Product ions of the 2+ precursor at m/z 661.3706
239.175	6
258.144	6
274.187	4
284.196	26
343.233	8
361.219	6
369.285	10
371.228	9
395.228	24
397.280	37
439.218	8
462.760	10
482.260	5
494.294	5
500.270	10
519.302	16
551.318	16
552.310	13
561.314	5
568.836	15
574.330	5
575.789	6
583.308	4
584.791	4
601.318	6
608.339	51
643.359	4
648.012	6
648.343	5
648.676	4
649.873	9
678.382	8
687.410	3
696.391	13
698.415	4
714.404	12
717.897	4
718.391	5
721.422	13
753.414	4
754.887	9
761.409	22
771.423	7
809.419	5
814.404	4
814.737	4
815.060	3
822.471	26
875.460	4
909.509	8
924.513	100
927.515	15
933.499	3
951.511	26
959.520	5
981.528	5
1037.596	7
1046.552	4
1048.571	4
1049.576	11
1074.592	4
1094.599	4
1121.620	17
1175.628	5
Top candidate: SLGLETLGGVFTK 50%; or SLGIETLGGVFTK 50%
Mass alone cannot separate the I and L versions.
Neutral mass: 1320.727 Da
Fragment ions for the first candidate: 258.144 is b3; 284.196 is internal LGL; 343.233 is a4; 361.219 is y7 2+; 371.228 is b4; 395.228 is y3; 482.260 is b5-H2O; 494.294 is y4; 500.270 is b5; 551.318 is y5; 552.310 is y11-H2O 2+; 561.314 is y11 2+; 583.308 is b6-H2O; 601.318 is b6; 608.339 is y6; 696.391 is b7-H2O; 714.404 is b7; 721.422 is y7; 753.414 is b8-H2O; 771.423 is b8; 822.471 is y8; 909.509 is b10-H2O; 927.515 is b10; 933.499 is y9-H2O; 951.511 is y9; 1121.620 is y11; 1175.628 is b12

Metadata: Protein digestion was performed with trypsin. Note that the data were acquired on LTQ Orbitrap Velos with CID fragmentation.